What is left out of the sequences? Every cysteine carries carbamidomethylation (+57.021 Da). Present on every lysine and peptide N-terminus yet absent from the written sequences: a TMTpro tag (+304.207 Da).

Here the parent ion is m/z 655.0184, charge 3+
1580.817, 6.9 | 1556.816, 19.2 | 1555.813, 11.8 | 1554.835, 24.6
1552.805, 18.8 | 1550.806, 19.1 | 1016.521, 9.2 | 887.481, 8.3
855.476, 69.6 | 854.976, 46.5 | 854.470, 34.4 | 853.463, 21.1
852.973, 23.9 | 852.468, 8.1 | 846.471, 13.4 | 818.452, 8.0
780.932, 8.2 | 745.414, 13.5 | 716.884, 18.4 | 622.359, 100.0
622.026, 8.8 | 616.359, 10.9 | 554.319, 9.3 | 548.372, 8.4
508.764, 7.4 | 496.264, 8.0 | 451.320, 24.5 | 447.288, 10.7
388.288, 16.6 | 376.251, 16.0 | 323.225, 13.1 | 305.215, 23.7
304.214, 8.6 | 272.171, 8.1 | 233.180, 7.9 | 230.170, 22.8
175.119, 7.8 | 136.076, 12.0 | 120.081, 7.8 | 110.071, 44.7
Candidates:
#1 AALS(ph)EEELERK (almost certain, 99%)
Formula: C69[13C]14H142N17[15N]4O30P
Error: +0.7 ppm
Explained intensity: 29%
Source protein: Eukaryotic translation initiation factor 4 gamma 3 (EIF4G3, O43432)
Position in protein: 1215-1225
Species: Homo sapiens
Neutral mass: 1962.033 Da
Stretches of unproven order: L3-E5, E6-E9
What each peak is:
* 451.320 = y1
* 304.214 = y2++
* 554.319 = y6++
* 376.251 = b1
* 447.288 = b2
* 745.414 = y10-H3PO4++
* 887.481 = b6-H3PO4
* 1016.521 = b7-H3PO4
* 622.359 = p-H3PO4+++
* 305.215 = tag ion

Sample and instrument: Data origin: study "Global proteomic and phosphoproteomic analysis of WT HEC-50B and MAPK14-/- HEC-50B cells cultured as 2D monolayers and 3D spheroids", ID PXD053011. Taxonomy: Homo sapiens. Proteins were proteolysed with trypsin. Precursors were fragmented using HCD; instrument: Orbitrap Exploris 480.